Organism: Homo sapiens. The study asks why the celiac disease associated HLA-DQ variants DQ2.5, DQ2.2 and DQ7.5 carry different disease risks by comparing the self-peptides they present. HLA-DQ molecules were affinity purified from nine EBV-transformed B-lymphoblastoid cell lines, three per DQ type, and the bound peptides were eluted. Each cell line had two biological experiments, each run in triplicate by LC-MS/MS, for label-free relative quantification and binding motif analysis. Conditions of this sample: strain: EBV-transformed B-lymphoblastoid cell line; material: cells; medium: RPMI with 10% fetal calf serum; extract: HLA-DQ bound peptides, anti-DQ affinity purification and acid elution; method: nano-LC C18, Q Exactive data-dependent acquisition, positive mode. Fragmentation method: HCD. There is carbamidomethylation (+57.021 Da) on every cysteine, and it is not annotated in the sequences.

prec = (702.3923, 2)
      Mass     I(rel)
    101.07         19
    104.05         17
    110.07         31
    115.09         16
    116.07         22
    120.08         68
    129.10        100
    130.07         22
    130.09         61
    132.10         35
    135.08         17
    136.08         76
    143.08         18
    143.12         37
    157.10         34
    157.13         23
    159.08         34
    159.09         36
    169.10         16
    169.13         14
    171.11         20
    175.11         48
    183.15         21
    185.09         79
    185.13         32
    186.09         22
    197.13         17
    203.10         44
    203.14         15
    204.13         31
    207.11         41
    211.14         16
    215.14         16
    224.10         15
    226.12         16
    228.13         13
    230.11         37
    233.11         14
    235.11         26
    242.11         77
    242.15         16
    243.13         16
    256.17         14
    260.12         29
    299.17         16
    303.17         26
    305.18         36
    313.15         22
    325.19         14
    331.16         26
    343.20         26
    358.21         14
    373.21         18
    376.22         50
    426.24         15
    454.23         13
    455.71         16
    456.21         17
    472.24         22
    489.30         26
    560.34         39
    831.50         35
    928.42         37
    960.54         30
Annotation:
204.13: y2 +GK
305.18: y3 +T
376.22: y4 +A
489.30: y5 +I
560.34: y6 +A
831.50: y9 +SAI
960.54: y10 +E
203.10: b2 +TT
260.12: b3 +G
331.16: b4 +A
129.10: y1-H2O
130.09: y1-NH3
358.21: y4-H2O
185.09: b2-H2O
242.11: b3-H2O
313.15: b4-H2O
426.24: b5-H2O
175.11: a2
303.17: a4
230.11: internal-TGA
242.15: internal-GAL
256.17: internal-AIA
343.20: internal-TGAL
Candidates:
1. TTGALESAIAIATGK (99%)
Modifications: none
Elemental formula: C60H106N16O22
Monoisotopic mass: 1402.7668 Da
Precursor mass error: +2.3 ppm
From protein: Pro-cathepsin H (CTSH, P09668)
Position in protein: 146-160
Observed mass: 1402.770 Da
Residues the ladder does not order: S7-I9, G14-K15